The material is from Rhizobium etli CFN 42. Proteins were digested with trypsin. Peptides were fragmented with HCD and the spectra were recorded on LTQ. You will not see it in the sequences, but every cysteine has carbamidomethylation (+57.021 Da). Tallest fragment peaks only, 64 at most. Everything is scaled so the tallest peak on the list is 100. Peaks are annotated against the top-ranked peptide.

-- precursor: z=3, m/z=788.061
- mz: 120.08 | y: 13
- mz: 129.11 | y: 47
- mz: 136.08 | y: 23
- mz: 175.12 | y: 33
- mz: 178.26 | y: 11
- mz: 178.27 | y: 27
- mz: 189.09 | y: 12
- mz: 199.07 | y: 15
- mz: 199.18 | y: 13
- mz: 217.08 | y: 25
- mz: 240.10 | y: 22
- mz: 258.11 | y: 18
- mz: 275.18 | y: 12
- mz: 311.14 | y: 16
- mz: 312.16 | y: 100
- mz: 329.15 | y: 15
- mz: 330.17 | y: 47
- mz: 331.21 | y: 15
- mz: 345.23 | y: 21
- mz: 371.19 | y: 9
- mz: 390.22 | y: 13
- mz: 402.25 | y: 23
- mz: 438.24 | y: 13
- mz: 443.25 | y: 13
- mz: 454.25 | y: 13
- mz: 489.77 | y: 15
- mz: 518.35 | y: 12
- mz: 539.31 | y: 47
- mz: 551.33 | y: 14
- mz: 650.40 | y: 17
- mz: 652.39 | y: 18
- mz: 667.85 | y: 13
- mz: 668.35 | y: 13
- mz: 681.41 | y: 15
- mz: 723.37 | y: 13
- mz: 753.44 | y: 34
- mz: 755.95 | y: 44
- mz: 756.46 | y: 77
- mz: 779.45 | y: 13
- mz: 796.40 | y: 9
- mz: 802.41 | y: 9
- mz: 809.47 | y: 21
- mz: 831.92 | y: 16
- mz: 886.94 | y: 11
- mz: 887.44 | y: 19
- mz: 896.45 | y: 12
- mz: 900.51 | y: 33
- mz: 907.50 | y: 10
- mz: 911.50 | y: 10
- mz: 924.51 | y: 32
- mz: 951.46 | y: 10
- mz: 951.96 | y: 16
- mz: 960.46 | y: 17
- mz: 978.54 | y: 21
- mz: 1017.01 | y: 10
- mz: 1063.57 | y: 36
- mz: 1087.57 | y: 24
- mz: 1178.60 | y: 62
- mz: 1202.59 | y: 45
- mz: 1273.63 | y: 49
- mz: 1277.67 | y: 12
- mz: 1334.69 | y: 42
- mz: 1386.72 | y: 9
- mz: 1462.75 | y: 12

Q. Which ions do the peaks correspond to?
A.
175.12,y1+
331.21,y3+
402.25,y4+
539.31,y5+
652.39,y6+
753.44,y7+
900.51,y8+
1063.57,y9+
1178.60,y10+
1277.67,y11+
1334.69,y12+
667.85,y12++
1462.75,y13+
796.40,y14++
831.92,y15++
1017.01,y18++
217.08,b2+
330.17,b3+
443.25,b4+
723.37,y13-NH3++
886.94,y16-H2O++
887.44,y16-NH3++
951.46,y17-H2O++
951.96,y17-NH3++
199.07,b2-H2O+
312.16,b3-H2O+
189.09,a2+
240.10,internal EQ-H2O
258.11,internal EQ
311.14,internal EQA-H2O
329.15,internal EQA
371.19,internal IEQ
120.08,imm. F
136.08,imm. Y
668.35,y12++ isotope

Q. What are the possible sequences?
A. DTLIEQAEQGVDYFTIHAGVR
Reliability: confident
Alternative assignments: nothing close

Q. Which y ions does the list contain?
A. y1, y3, y4, y5, y6, y7, y8, y9, y10, y11, y12, y13, y14, y15 and y18.

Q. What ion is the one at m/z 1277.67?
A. Assignment for m/z 1277.67: y11+, i.e. the last 11 residues (VDYFTIHAGVR), charge 1+.

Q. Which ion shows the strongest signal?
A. It is b3-H2O+ at m/z 312.16: the first 3 residues (DTL), charge 1+ after loss of water.

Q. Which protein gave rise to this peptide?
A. Phosphomethylpyrimidine synthase (thiC, Q2K206), residues 294 to 314.